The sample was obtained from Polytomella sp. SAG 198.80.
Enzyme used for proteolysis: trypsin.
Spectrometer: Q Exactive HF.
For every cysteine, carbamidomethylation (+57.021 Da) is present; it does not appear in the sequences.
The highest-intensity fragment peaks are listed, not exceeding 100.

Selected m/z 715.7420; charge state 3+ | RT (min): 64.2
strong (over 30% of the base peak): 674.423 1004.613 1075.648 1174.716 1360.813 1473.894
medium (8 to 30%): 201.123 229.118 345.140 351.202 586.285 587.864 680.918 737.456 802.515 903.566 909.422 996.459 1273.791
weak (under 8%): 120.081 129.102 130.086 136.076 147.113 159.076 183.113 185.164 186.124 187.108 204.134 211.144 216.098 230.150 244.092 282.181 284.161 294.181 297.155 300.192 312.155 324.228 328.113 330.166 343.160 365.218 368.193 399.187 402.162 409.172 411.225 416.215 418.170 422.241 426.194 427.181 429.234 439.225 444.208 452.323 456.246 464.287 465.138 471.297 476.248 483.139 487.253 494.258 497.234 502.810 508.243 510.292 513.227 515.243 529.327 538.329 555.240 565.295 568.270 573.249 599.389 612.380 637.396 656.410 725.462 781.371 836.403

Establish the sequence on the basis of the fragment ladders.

The precursor at m/z 715.7420, charge 3+, has a neutral mass of 2144.204 Da.

Reading from the C-terminal end, the y series starts at water plus a proton (19.018):
y1 147.113: +128.095 = K
y2 204.134: +57.021 = G
y3 351.202: +147.068 = F
y4 464.287: +113.085 = L/I
y6 674.423: +210.136 = possibly L/I + P (order not shown)
y7 802.515: +128.092 = K
y8 903.566: +101.051 = T
y9 1004.613: +101.047 = T
y10 1075.648: +71.035 = A
y11 1174.716: +99.068 = V
y12 1273.791: +99.075 = V
y13 1360.813: +87.022 = S
y14 1473.894: +113.081 = L/I
From the final y ion to the full peptide (MH+): 671.32 = an unassigned stretch

In the b series, reading runs from the N-terminus and begins at a proton (1.007):
b2 229.118: +228.111 = possibly D + L/I, or E + V, or M + P (order not shown)
b3 330.166: +101.048 = T
b4 444.208: +114.042 = N
b5 573.249: +129.041 = E

Across the two ladders, b 573.249 to the complement of y 1473.894: 99.08 = V

Reading, N- to C-terminus: <228.111>TNEVLSVVATTK<210.136>LFGK (unresolved stretches are given as masses). I and L are not distinguished.

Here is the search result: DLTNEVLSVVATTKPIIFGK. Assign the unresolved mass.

DL accounts for the 228.111 gap (calc. 228.111).
PI accounts for the 210.136 gap (calc. 210.137).
Whole peptide: calculated 2144.209 Da, measured 2144.204.

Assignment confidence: confident
Fragment assignments: [(1075.65, "y10"), (1174.72, "y11"), (674.42, "y6"), (1360.81, "y13"), (1004.61, "y9"), (1473.89, "y14"), (1273.79, "y12"), (201.12, "a2"), (903.57, "y8"), (737.46, "y14++"), (680.92, "y13++"), (802.52, "y7"), (351.20, "y3"), (229.12, "b2"), (587.86, "y11++"), (345.14, "int(TNE)"), (343.16, "int(NEV)"), (444.21, "b4"), (573.25, "b5"), (538.33, "y10++"), (464.29, "y4"), (244.09, "int(NE)"), (426.19, "b4-H2O"), (282.18, "int(VLS-H2O)"), (216.10, "int(TN)"), (637.40, "y12++"), (427.18, "b4-NH3"), (555.24, "b5-H2O"), (312.16, "b3-H2O"), (204.13, "y2"), (471.30, "int(PIIF)"), (324.23, "int(PII)"), (129.10, "y1-H2O"), (330.17, "b3"), (502.81, "y9++"), (300.19, "int(VLS)"), (147.11, "y1"), (529.33, "y10-H2O++"), (429.23, "int(EVLS)"), (186.12, "y2-H2O"), (187.11, "y2-NH3"), (452.32, "int(KPII)"), (416.22, "a4"), (456.25, "int(NEVL)"), (230.15, "int(TK)"), (211.14, "int(PI)"), (130.09, "y1-NH3"), (120.08, "immonium F")]